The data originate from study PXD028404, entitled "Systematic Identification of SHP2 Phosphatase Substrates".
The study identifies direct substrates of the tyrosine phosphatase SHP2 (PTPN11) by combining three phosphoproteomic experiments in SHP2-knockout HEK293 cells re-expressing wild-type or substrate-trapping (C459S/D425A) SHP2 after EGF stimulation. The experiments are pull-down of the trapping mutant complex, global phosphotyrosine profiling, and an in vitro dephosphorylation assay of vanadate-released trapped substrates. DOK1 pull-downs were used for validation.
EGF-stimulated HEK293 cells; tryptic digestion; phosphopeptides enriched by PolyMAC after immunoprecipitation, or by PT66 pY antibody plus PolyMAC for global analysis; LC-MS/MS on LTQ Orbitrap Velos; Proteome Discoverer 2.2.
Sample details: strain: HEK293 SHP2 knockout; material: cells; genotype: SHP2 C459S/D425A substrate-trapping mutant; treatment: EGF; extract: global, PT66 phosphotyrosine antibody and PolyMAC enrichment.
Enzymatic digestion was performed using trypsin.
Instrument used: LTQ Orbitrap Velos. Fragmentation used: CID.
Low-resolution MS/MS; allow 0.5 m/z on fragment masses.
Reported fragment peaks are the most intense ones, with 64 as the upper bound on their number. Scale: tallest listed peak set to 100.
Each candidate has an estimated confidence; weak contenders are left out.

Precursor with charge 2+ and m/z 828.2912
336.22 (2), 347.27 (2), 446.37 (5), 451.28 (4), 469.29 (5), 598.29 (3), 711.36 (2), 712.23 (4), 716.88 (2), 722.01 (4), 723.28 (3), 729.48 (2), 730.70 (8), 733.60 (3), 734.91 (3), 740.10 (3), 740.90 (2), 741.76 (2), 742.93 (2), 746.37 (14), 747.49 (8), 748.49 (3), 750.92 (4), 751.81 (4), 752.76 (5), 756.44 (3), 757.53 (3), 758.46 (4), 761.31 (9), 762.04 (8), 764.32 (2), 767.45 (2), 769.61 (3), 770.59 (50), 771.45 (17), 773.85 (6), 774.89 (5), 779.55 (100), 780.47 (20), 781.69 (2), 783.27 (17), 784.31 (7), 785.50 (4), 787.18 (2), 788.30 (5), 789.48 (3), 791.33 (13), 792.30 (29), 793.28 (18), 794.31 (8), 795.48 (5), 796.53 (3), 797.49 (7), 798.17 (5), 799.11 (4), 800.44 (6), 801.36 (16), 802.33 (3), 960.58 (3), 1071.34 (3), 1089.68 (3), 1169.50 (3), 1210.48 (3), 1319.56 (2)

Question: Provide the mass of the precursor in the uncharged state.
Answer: 1654.568 Da. Working: subtract the proton mass 1.00728 from the m/z, then multiply by 2.

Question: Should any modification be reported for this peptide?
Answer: Yes, this peptide carries phosphorylation on T7 and phosphorylation on Y9.

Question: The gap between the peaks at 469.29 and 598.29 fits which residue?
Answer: Gap 129.00: glutamate (E), residue mass 129.04.

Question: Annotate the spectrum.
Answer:
b3-H2O	336.22
y3	347.27
y4	446.37
b4-H2O	451.28
b4	469.29
b5	598.29
y6	746.37
y6 M+1	747.49
p-H3PO4(2+)	779.55
y8-H3PO4	960.58
y9-H2O	1169.50
b9	1210.48
y11-H3PO4	1319.56

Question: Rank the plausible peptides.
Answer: HTDDEMT[+79.9663]GY[+79.9663]VATR
Certainty: 99%

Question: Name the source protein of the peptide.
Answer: Mitogen-activated protein kinase 14 (MAPK14, Q16539), residues 174 to 186.

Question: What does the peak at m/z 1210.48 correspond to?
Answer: The identity of the m/z 1210.48 peak is b9: the first 9 residues (HTDDEMTGY), charge 1+.